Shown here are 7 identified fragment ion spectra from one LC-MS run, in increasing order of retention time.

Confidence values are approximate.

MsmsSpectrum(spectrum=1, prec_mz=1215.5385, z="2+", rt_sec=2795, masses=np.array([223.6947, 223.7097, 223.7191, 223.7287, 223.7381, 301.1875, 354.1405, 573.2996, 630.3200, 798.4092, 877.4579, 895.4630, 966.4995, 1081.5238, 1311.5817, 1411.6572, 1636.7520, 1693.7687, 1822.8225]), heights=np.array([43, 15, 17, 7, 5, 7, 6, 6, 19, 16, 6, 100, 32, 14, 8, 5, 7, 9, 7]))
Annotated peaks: 301.19 = y3 | 573.30 = y7 | 630.32 = y8 | 798.41 = y10 | 877.46 = y11-H2O | 895.46 = y11 | 966.50 = y12 | 1081.52 = y13 | 1311.58 = y15 | 1636.75 = y18 | 1693.77 = y19
Proposed peptide: MYQGGAGAGPEVDDDAPPAGGSGAGPK with an M+1 precursor
Match probability: 90%
Theoretical neutral mass: 2428.0601 Da; Matched intensity: 68%; Bonds covered: 10 of 26; Taxon: Cajanus cajan

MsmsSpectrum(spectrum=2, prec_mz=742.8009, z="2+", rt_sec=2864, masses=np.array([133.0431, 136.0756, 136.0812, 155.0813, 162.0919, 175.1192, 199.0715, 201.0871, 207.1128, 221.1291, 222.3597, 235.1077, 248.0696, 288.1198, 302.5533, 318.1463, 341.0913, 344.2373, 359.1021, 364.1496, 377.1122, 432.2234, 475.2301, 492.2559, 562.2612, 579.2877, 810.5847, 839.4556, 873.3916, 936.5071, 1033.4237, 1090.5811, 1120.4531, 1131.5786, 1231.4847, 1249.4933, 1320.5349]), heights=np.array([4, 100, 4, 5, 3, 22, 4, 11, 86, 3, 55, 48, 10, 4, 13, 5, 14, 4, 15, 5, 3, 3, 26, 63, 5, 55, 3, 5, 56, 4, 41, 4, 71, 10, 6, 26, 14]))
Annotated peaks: 133.04 = imm. C(cam) | 136.08 = imm. Y | 155.08 = int PG | 175.12 = y1 | 201.09 = int AE | 207.11 = a2 | 235.11 = b2 | 248.07 = int SC[Carbamidomethyl] | 288.12 = int AES | 318.15 = int PGY | 359.10 = int ESC[Carbamidomethyl]-H2O | 364.15 = b3 | 377.11 = int ESC[Carbamidomethyl] | 475.23 = y4-NH3 | 492.26 = y4 | 562.26 = y5-NH3 | 579.29 = y5 | 873.39 = y7 | 1033.42 = y8 | 1120.45 = y9 | 1231.48 = y10-H2O | 1249.49 = y10 | 1320.53 = y11
Proposed peptide: YAESC[Carbamidomethyl]MYSPGYR with an M+1 precursor
Match probability: 99%
Theoretical neutral mass: 1482.5908 Da; Matched intensity: 84%; Bonds covered: 8 of 11; Taxon: Cajanus cajan

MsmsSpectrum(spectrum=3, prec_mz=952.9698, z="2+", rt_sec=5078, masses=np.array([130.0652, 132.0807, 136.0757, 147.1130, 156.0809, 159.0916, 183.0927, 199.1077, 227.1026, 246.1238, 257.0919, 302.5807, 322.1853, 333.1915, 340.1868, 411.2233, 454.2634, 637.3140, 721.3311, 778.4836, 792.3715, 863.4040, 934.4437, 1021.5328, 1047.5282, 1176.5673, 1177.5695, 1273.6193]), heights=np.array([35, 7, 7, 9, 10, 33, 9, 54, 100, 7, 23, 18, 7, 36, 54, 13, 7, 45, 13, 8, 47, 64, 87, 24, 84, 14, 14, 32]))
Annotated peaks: 147.11 = y1 | 159.09 = imm. W | 199.11 = int PE-CO | 227.10 = int PE | 333.19 = y2 | 340.19 = int PEL | 411.22 = int PELA | 637.31 = y11++ | 721.33 = y5 | 792.37 = y6 | 863.40 = y7 | 934.44 = y8 | 1047.53 = y9 | 1176.57 = y10 | 1177.57 = y10 iso1 | 1273.62 = y11
Proposed peptide: AASKWSPELAAAC[Carbamidomethyl]EVWK with an M+1 precursor
Match probability: 99%
Theoretical neutral mass: 1902.9298 Da; Matched intensity: 81%; Bonds covered: 9 of 16; Taxon: Cajanus cajan

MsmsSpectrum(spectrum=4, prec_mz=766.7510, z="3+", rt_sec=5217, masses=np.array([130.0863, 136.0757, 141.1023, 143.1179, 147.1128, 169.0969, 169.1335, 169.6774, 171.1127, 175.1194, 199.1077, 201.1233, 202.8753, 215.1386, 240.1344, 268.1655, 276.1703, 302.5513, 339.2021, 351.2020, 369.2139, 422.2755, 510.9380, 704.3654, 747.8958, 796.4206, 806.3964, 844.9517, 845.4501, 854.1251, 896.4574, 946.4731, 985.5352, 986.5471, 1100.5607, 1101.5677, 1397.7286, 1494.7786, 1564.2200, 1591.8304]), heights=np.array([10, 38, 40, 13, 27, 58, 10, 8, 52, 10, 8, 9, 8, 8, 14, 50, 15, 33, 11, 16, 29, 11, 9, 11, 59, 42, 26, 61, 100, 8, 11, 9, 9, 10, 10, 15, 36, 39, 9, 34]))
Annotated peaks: 130.09 = y1-NH3 | 141.10 = int AP-CO | 143.12 = a2 | 147.11 = y1 | 169.10 = int AP | 171.11 = b2 | 199.11 = int TP | 201.12 = int VT | 240.13 = int AAP | 268.17 = int PAV | 276.17 = int FK | 339.20 = b4 | 369.21 = int PAVT | 422.28 = y3 | 747.90 = y13++ | 796.42 = y14++ | 844.95 = y15++ | 845.45 = y15++ iso1 | 985.54 = y8 | 986.55 = y8 iso1 | 1100.56 = y9 | 1397.73 = y12 | 1494.78 = y13 | 1591.83 = y14
Proposed peptide: VAAPAVTPPPPSLDFETSVFKK
Match probability: 90%
Theoretical neutral mass: 2297.2307 Da; Matched intensity: 77%; Bonds covered: 10 of 21; Taxon: Cajanus cajan; Specificity: one end was not made by the enzyme

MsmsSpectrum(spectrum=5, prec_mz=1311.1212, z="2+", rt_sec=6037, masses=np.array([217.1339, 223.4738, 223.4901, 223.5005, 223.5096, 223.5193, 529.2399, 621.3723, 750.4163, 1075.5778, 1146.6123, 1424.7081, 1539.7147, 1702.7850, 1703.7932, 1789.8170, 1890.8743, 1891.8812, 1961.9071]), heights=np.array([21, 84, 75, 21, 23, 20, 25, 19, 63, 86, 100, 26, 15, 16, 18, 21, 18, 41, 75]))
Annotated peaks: 529.24 = b6-H2O | 621.37 = y5 | 750.42 = y6 | 1075.58 = y9 | 1146.61 = y10 | 1424.71 = y12 | 1539.71 = y13 | 1702.79 = y14 | 1703.79 = y14 iso1 | 1789.82 = y15 | 1890.87 = y16 | 1961.91 = y17
Proposed peptide: TSGGPFIATSYDYDAPIDEYGLIR
Match probability: 90%
Theoretical neutral mass: 2620.2333 Da; Matched intensity: 63%; Bonds covered: 10 of 23; Taxon: Cajanus cajan

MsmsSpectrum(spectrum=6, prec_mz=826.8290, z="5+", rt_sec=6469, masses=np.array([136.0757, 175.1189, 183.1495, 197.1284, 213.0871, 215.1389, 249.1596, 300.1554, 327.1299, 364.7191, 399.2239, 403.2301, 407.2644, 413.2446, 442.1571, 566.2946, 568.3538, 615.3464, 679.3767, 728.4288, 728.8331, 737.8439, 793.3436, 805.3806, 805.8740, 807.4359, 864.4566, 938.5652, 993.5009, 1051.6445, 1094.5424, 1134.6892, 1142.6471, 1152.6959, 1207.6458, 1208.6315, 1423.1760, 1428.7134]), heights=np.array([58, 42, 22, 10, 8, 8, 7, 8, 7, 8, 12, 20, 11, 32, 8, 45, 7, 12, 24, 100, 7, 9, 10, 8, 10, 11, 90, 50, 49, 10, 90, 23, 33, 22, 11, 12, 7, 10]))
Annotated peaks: 136.08 = imm. Y | 175.12 = y1 | 197.13 = int IT-H2O | 213.09 = int PD | 215.14 = int IT | 327.13 = int PND | 364.72 = b7++ | 403.23 = y3 | 413.24 = b8++ | 442.16 = int PNDD | 566.29 = y4 | 615.35 = b6 | 679.38 = y5 | 728.43 = b7 | 807.44 = y6 | 864.46 = y7 | 938.57 = b9 | 993.50 = y8 | 1051.64 = b10 | 1094.54 = y9 | 1134.69 = b11-H2O | 1152.70 = b11
Proposed peptide: KGSITQIPILTMPNDDITHPTPDLTGYITEGQIYIDR with an M+3 precursor
Match probability: 90%
Theoretical neutral mass: 4126.0933 Da; Matched intensity: 80%; Bonds covered: 14 of 36

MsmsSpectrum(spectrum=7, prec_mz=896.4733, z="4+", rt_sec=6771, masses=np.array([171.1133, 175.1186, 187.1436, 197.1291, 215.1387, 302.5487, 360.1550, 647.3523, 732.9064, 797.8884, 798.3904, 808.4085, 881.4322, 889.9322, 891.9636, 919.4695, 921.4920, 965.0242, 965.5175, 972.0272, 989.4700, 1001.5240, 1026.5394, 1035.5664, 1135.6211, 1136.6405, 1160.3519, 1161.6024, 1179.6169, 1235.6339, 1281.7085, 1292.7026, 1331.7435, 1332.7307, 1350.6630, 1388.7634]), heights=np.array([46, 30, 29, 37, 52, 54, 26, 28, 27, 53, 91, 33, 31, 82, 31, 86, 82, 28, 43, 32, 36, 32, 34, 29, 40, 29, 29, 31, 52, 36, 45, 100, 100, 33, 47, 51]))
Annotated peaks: 171.11 = b2 | 360.16 = int PFD | 797.89 = y14++ | 798.39 = y14++ iso1 | 889.93 = y16++ | 1001.52 = y9 | 1035.57 = b10 | 1161.60 = b12-H2O | 1179.62 = b12 | 1235.63 = y11 | 1292.70 = b13 | 1350.66 = y12
Proposed peptide: AVLLADMAHISGLVAAGVIPSPFDYADVVTTTTHK with an M+2 precursor
Match probability: 90%
Theoretical neutral mass: 3579.8647 Da; Matched intensity: 38%; Bonds covered: 9 of 34; Taxon: Cajanus cajan

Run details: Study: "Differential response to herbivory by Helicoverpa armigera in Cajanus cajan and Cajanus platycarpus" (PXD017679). Species of origin: Cajanus cajan. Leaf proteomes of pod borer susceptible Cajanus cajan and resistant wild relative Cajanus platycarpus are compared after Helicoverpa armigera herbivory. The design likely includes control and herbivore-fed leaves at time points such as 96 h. Sample conditions: material: leaf. Digestion of the proteins employed trypsin. Data acquired on Q Exactive HF.